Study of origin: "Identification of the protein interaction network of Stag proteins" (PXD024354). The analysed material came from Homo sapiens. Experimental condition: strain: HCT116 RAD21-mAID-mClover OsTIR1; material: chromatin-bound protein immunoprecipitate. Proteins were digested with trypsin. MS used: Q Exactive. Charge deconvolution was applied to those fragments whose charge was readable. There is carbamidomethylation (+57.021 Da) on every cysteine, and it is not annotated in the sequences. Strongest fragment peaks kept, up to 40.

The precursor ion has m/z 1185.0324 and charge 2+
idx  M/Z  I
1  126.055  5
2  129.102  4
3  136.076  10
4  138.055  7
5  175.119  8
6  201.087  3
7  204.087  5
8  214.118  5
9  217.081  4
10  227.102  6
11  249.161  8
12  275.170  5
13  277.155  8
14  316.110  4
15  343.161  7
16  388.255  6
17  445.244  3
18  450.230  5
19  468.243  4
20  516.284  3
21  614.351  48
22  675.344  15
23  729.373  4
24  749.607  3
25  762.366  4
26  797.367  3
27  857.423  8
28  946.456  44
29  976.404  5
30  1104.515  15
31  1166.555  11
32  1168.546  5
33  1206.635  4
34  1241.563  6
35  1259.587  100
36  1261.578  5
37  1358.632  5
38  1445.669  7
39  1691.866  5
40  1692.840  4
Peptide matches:
1) YLAEDSNMSVPSEPSSPQSSTR	strong
Mods: none
Formula: C97H153N27O40S
Calculated monoisotopic mass: 2368.0489 Da
Cleavages seen: 9 of 21
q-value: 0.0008
Precursor neutral mass: 2368.050 Da
Residues the ladder does not order: Y1-L2, A3-M8, P11-E13, P14-S15, P17-Q18, S19-T21
Peak labels:
m/z 136.076: immonium Y
m/z 175.119: y(1)
m/z 201.087: AE internal
m/z 217.081: SE internal
m/z 227.102: EP internal
m/z 249.161: a(2)
m/z 277.155: b(2)
m/z 450.230: y(4)
m/z 675.344: y(6)
m/z 762.366: y(7)
m/z 946.456: y(9)
m/z 1241.563: y(12)-H2O
m/z 1259.587: y(12)
m/z 1358.632: y(13)
m/z 1445.669: y(14)